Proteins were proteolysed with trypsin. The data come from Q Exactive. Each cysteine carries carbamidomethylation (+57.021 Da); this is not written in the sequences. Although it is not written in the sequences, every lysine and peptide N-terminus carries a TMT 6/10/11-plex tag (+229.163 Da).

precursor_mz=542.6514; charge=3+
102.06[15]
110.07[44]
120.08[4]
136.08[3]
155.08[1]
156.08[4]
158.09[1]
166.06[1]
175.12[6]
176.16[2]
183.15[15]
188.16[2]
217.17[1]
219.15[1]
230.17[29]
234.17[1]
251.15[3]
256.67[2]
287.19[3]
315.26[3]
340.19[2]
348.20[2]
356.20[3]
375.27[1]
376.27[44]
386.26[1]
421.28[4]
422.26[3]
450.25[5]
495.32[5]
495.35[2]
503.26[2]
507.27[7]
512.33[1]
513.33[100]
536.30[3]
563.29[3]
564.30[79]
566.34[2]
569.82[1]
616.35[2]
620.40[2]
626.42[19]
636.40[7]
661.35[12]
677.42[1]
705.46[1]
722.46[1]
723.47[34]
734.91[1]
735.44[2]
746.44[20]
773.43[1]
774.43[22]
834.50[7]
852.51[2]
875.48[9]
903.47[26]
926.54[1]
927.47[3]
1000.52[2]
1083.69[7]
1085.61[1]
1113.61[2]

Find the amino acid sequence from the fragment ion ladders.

Precursor: m/z 542.6514; charge: 3+; neutral mass: 1624.932 Da.

In the y series, reading runs from the C-terminus and begins at water plus a proton (19.018):
y1 376.27: +357.25 = K(+229.16)
y2 513.33: +137.06 = H
y3 626.42: +113.09 = L/I
y4 723.47: +97.05 = P
y5 852.51: +129.04 = E
From the end of the y ladder to the whole peptide (MH+): 773.43 = unidentified residues

b series, read from the N-terminus, starting from a proton (1.007):
b1 287.19: +286.18 = G with the terminal +229.16
b2 450.25: +163.06 = Y
b3 507.27: +57.02 = G
b4 564.30: +57.03 = G
b5 661.35: +97.05 = P
b6 774.43: +113.08 = L/I
b7 903.47: +129.04 = E
b8 1000.52: +97.05 = P
b9 1113.61: +113.09 = L/I
MH+ minus water minus the last b ion: 494.32 = maybe H + K(+229.16); order not shown

With a calculated mass of 1624.934 Da, GYGGPLEPLHK is the matched peptide. The steps do not tell L from I, so the letters chosen there are not shown by the ladders.

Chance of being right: 0.99
Matched peaks: 513.33: y2; 564.30: b4; 376.27: y1; 110.07: immonium H; 723.47: y4; 230.17: cleaved tag; 903.47: b7; 774.43: b6; 746.44: a6; 626.42: y3; 102.06: immonium E; 661.35: b5; 875.48: a7; 507.27: b3; 834.50: y5-H2O; 495.32: y2-H2O; 450.25: b2; 136.08: immonium Y; 422.26: a2; 287.19: b1; 251.15: int LH; 536.30: a4; 1000.52: b8; 1113.61: b9; 348.20: int PLH; 852.51: y5; 340.19: int PLE; 1085.61: a9; 705.46: y4-H2O; 155.08: int GP